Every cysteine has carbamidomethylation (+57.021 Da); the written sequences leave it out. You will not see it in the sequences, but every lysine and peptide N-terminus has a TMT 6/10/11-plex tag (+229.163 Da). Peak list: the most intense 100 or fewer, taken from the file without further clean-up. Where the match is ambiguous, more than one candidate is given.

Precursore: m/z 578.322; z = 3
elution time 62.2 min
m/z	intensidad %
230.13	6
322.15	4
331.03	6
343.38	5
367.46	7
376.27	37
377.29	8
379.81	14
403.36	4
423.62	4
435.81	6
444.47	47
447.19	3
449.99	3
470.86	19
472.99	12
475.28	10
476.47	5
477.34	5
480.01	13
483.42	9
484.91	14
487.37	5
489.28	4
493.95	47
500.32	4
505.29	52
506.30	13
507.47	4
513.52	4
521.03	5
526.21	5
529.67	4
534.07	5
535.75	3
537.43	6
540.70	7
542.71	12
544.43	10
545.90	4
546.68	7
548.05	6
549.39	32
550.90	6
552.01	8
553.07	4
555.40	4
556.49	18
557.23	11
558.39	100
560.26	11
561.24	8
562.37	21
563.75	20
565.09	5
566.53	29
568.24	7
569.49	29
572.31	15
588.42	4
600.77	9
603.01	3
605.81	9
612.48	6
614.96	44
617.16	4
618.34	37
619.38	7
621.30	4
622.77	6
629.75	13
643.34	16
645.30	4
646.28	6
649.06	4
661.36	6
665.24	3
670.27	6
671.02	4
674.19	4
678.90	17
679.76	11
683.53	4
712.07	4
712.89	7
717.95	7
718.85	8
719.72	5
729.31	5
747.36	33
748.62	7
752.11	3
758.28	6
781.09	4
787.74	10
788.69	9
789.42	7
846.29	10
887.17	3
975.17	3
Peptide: LYHN(+0.98)EVEIEK - 0.99
Modifications: deamidation on N4 | Molecular formula: C73[13C]8H127N15[15N]2O24 | Share of listed intensity explained: 45% | Bond coverage: 7 of 9 | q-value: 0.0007 | Residues whose order the peaks leave open: L1-H3
Peak annotations: 376.27 -> y1, 377.29 -> y1 isotope, 379.81 -> b4^2+, 444.47 -> b5^2+, 484.91 -> b6-H2O^2+, 493.95 -> b6^2+, 505.29 -> y2, 549.39 -> b7-H2O^2+, 558.39 -> b7^2+, 572.31 -> prec-H2O^3+, 614.96 -> b8^2+, 618.34 -> y3, 619.38 -> y3 isotope, 643.34 -> b3, 747.36 -> y4, 758.28 -> b4

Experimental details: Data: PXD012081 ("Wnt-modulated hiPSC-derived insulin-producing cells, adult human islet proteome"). Organism: Homo sapiens. Sample details: run type: fraction series; material: hiPSC-derived pancreatic endocrine cells and adult pancreatic islets (mixed in TMT pool); extract: basic pH reversed-phase peptide fraction. The peptides come from proteins digested with trypsin. Instrument used: Orbitrap Fusion. Fragmentation used: CID. Expect fragment mass errors of up to 0.5 m/z.